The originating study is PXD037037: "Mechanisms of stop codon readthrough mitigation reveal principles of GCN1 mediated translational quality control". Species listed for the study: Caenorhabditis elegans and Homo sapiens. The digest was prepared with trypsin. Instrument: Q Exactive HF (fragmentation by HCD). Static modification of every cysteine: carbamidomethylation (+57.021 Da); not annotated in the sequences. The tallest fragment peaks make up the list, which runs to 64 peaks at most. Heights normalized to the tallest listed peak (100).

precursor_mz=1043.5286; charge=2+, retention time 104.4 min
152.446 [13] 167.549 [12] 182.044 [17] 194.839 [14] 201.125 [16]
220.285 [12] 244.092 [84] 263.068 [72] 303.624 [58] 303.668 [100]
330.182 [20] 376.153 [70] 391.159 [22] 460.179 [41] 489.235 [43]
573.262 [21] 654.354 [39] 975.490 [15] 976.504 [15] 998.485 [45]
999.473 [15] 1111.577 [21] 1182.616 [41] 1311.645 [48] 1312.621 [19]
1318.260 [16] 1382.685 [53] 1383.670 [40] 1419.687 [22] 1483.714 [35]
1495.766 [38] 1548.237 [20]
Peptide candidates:
  DQFSLLAEAISQEHQELK - 99%
Modifications: none; Share of listed intensity explained: 43%; Backbone bonds with an ion: 9 of 17; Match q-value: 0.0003
Fragment ions: internal SL (201.125); b2 (244.092); b3 (391.159); b4-H2O (460.179); b5-H2O (573.262); y5 (654.354); y8 (998.485); y9 (1111.577); y10 (1182.616); y11 (1311.645); y12 (1382.685); y13 (1495.766)